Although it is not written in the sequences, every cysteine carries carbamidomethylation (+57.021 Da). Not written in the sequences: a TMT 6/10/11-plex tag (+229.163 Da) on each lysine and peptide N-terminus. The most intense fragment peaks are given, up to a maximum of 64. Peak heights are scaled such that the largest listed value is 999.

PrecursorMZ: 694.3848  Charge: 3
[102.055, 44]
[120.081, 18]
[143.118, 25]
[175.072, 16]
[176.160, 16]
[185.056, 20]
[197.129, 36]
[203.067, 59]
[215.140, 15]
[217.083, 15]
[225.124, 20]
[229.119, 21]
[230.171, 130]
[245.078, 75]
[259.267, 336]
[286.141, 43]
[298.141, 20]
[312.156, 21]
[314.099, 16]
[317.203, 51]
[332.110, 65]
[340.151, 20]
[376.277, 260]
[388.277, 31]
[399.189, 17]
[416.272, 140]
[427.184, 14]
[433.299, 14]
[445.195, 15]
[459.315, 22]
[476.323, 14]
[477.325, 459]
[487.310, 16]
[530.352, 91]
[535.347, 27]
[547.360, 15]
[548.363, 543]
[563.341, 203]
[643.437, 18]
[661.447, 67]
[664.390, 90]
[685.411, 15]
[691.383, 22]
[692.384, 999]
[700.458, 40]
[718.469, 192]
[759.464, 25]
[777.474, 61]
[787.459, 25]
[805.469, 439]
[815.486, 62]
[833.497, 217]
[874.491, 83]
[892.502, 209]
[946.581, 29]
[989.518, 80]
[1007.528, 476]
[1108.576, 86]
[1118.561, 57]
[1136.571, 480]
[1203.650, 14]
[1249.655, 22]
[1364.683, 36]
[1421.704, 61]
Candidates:
1) SVFEISDEINGLATK (90%)
PTMs: only the fixed ones
Chemical formula: C87[13C]8H155N19[15N]2O30
Calculated mass: 2080.1458 Da
Bond coverage: 14 of 14
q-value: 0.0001
Species: Bacillus subtilis
Stretches of unproven order: none
Ions assigned:
376.277  y1
477.325  y2
548.363  y3
661.447  y4
718.469  y5
317.203  b1
416.272  b2
563.341  b3
692.384  b4
805.469  b5
892.502  b6
1007.528  b7
1136.571  b8
1249.655  b9
459.315  y2-18
530.352  y3-18
643.437  y4-18
700.458  y5-18
815.486  y6-17
787.459  b5-18
874.491  b6-18
989.518  b7-18
1118.561  b8-18
388.277  a2
535.347  a3
664.390  a4
777.474  a5
1108.576  a8
175.072  int SD-28
185.056  int SD-18
203.067  int SD
217.083  int DE-28
245.078  int DE
314.099  int SDE-18
332.110  int SDE
445.195  int EISD
102.055  imm E
120.081  imm F
230.171  cleaved tag

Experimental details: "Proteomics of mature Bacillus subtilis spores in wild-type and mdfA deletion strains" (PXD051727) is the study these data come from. The sample comes from Bacillus subtilis PY79. Experimental condition: strain: PY79; material: mature spores; extract: high pH reversed-phase peptide fraction; fraction: 3. enzyme=trypsin. Analysis was carried out on Orbitrap Fusion.